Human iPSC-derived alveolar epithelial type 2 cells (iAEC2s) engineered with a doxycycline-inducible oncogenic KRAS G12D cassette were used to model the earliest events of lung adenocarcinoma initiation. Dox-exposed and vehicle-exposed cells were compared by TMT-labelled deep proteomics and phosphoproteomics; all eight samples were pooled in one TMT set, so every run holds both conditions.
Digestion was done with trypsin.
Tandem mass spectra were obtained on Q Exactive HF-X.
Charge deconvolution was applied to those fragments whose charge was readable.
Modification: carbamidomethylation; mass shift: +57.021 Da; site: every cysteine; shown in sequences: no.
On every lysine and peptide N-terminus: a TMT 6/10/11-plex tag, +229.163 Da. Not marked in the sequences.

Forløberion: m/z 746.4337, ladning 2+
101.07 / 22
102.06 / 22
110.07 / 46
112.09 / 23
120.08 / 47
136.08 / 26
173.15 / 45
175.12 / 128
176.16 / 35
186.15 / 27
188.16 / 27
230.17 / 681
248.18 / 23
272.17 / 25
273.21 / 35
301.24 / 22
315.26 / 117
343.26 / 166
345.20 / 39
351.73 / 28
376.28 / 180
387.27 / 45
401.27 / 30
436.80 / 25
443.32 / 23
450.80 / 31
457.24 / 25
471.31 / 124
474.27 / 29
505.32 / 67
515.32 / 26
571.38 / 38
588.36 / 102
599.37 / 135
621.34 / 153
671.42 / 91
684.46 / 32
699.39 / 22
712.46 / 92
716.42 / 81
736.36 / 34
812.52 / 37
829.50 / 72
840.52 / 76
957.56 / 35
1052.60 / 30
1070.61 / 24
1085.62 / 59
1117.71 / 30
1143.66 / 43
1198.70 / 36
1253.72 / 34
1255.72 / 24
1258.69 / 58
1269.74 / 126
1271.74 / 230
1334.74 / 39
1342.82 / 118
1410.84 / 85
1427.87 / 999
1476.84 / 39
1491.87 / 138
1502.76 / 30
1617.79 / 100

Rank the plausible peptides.
1. LQQLQM[Oxidation]EK - 99%

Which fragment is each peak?
101.07 immonium Q
102.06 immonium E
230.17 whole tag
315.26 a1
343.26 b1
376.28 y1
443.32 a2
471.31 b2
505.32 y2
571.38 a3
588.36 y3-CH4SO
599.37 b3
684.46 a4
712.46 b4
716.42 y4-CH4SO
812.52 a5
829.50 y5-CH4SO
840.52 b5
957.56 y6-CH4SO
1052.60 b7-CH4SO
1085.62 y7-CH4SO

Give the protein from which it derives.
Transcriptional coactivator YAP1 (YAP1, P46937), residues 308 to 315.

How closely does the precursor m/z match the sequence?
The error is -0.3 ppm, given a calculated m/z of 746.4339.

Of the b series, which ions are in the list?
b1, b2, b3, b4 and b5.

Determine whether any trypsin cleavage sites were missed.
None were missed.